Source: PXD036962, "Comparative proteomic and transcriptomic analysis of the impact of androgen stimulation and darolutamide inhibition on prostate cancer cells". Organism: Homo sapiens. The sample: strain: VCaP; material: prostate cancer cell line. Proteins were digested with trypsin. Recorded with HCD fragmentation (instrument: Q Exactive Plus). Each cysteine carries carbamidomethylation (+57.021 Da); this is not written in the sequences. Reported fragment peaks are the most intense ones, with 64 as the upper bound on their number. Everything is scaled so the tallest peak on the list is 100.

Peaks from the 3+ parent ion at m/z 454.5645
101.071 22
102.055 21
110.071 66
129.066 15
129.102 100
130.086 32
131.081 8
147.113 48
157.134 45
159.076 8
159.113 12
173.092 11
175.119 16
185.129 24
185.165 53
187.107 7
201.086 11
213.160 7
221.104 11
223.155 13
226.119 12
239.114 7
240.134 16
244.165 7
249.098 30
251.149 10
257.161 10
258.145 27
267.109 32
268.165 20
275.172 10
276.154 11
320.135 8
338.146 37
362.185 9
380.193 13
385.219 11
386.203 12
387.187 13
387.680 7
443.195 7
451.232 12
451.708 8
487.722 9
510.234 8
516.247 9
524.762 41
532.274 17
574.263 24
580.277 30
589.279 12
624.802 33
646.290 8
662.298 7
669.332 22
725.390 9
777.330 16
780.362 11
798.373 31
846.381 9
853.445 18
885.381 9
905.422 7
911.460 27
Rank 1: LAEHIEHEQQK
Certainty: confident, 99%
Formula: C58H92N18O20
Calculated monoisotopic mass: 1360.6735 Da
Taxon: Homo sapiens
Residues the ladder does not order: E8-Q9
Assignments:
* 101.071 = Q immonium
* 102.055 = E immonium
* 110.071 = H immonium
* 129.102 = y1-H2O
* 130.086 = y1-NH3
* 147.113 = y1
* 157.134 = a2
* 173.092 = int. AE-CO
* 185.129 = b2
* 201.086 = int. AE
* 223.155 = int. HI-CO
* 226.119 = b4++
* 239.114 = int. EH-CO
* 249.098 = int. EH-H2O
* 251.149 = int. HI
* 257.161 = y2-H2O
* 258.145 = y2-NH3
* 267.109 = int. EH
* 275.172 = y2
* 320.135 = int. AEH-H2O
* 338.146 = int. AEH
* 362.185 = int. EHI-H2O
* 380.193 = int. EHI
* 385.219 = y3-H2O
* 386.203 = y3-NH3
* 451.232 = b4
* 516.247 = y8-NH3++
* 524.762 = y8++
* 532.274 = y4
* 580.277 = y9-H2O++
* 589.279 = y9++
* 624.802 = y10++
* 669.332 = y5
* 780.362 = y6-H2O
* 798.373 = y6
* 911.460 = y7